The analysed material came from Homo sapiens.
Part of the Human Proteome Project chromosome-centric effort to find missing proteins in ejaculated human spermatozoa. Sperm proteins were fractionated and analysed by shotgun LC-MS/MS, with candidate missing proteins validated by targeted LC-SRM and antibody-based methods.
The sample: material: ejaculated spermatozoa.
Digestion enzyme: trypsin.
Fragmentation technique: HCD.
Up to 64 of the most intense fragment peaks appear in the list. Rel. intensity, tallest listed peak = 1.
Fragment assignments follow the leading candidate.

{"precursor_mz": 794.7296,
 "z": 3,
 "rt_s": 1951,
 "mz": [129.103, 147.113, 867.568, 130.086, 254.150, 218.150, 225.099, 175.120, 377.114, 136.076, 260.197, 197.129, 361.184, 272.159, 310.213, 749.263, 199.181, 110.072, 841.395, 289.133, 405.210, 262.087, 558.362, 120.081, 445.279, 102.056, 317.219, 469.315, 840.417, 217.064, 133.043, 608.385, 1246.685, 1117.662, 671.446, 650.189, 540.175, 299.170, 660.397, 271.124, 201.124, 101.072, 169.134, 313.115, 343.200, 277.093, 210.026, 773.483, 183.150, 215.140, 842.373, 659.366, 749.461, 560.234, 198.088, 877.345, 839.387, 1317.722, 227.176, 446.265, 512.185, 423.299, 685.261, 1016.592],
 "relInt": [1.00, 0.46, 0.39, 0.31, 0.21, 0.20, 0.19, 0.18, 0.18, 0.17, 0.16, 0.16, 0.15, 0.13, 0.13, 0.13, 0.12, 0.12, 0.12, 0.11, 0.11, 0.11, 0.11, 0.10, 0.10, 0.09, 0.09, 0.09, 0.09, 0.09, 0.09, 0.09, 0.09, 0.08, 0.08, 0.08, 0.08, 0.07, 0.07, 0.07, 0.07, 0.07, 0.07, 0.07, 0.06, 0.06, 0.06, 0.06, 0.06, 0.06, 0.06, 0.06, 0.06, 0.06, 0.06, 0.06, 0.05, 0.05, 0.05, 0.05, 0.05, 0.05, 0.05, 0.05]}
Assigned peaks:
mz,ion
147.113,y(1)
260.197,y(2)
445.279,y(4)
558.362,y(5)
671.446,y(6)
867.568,y(8)
262.087,b(2)
377.114,b(3)
540.175,b(4)
129.103,y(1)-H2O
130.086,y(1)-NH3
198.088,b(2)-CH4SO
313.115,b(3)-CH4SO
685.261,b(11)-H2O++
512.185,a(4)
299.170,int. INA
310.213,int. PVI
343.200,int. VKD
423.299,int. PVII
102.056,immonium E
133.043,immonium C(cam)
136.076,immonium Y
Putative peptide: M(ox)NDYVKDSEEC(cam)KPVIINALK, probability 90%
Molecular formula: C102H168N26O35S2; Intensity explained: 50%; Protein match: Kelch-like protein 10 (KLHL10, Q6JEL2); Location: 245-264; Species: Homo sapiens; Order not shown by the fragments: M1-N2, V5-K12, P13-V14, N17-A18